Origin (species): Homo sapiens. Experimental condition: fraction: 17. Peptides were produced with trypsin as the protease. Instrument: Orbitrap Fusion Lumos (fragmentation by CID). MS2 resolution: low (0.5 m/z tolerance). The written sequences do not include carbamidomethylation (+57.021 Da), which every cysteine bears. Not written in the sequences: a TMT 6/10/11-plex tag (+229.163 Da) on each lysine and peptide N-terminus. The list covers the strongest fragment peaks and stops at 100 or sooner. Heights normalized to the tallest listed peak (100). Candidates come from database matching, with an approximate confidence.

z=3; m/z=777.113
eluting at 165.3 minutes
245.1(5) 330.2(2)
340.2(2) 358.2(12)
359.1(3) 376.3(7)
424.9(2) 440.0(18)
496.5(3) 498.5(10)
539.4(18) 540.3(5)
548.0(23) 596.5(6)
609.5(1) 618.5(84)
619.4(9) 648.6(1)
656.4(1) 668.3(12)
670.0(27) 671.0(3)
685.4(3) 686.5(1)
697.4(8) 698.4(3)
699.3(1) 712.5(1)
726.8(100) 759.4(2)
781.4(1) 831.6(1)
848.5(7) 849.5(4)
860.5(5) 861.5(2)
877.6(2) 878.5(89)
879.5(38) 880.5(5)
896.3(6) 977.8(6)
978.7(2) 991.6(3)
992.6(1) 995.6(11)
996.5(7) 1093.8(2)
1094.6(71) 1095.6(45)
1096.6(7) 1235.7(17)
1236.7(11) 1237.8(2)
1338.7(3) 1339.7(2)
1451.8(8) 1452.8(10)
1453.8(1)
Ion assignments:
376.3: y1
539.4: y2
781.4: y4
878.5: y5
440.0: y5++
991.6: y6
496.5: y6++
1235.7: y8
618.5: y8++
685.4: b4
848.5: b5
995.6: b6
498.5: b6++
1094.6: b7
548.0: b7++
596.5: b8++
1338.7: b9
670.0: b9++
1451.8: b10
726.8: b10++
896.3: b13++
977.8: b14++
358.2: y1-H2O
860.5: y5-H2O
359.1: y1-H2O isotope
540.3: y2 isotope
686.5: b4 isotope
849.5: b5 isotope
861.5: y5-H2O isotope
879.5: y5 isotope
992.6: y6 isotope
996.5: b6 isotope
1095.6: b7 isotope
1236.7: y8 isotope
1339.7: b9 isotope
Call: NLIDYFVPFLPLEYK
How sure: secure, 99%
PTMs: only the fixed ones; Molecular formula: C110[13C]8H175N19[15N]2O27; Calculated mass: 2328.3175 Da; Bond coverage: 10 of 14; Observed mass: 2328.317 Da